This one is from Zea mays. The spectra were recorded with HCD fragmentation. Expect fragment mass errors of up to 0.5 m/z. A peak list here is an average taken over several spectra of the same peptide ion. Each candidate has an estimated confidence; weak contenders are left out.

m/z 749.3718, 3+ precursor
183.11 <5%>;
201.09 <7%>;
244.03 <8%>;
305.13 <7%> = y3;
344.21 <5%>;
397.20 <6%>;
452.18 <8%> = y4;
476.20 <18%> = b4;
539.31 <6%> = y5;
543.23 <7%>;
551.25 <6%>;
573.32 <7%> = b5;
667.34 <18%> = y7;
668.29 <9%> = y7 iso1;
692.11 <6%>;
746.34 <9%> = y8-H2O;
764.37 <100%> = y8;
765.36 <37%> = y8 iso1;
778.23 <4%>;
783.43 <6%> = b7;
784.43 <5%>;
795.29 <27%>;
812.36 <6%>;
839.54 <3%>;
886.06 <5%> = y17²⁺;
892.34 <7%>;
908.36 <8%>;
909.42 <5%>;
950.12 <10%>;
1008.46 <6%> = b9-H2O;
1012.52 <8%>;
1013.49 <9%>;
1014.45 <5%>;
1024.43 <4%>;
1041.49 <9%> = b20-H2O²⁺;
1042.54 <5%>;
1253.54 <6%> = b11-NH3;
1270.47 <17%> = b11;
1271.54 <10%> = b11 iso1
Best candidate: KSEMPPLNEEDLVPGASFTGK - near certain
Explained intensity: 64%